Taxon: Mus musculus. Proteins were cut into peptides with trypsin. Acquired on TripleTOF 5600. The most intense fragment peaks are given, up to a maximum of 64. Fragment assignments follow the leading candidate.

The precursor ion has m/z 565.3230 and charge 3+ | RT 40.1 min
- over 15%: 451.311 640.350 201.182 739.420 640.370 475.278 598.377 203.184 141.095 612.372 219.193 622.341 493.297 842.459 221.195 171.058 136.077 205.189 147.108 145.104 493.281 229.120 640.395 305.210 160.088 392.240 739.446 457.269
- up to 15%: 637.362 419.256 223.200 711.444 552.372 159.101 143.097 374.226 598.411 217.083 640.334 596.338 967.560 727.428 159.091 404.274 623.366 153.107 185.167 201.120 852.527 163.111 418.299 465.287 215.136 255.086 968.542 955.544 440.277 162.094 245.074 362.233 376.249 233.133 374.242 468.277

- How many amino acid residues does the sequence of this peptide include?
  A total of 9 residues.

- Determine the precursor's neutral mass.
  Result 1692.947 Da; calc: (m/z − 1.00728) × 3.

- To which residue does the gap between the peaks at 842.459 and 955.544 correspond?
  Here the gap is 113.085, a match for leucine or isoleucine (L/I) with its residue mass of 113.084.

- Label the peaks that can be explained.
  451.31 y1
598.38 y2
727.43 y3
842.46 y4
955.54 y5
392.24 b1
493.30 b2
640.37 b3
739.42 b4
852.53 b5
475.28 b2-H2O
622.34 b3-H2O
612.37 a3

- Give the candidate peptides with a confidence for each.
  #1 (itraq8)-STFVLDEFK(itraq8) - near certain

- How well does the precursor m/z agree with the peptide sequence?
  Calc. m/z 565.3255, error -4.5 ppm.

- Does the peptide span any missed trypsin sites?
  It has none.

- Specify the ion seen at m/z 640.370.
  mz=640.370; ion=b3; description=the first 3 residues (STF), charge 1+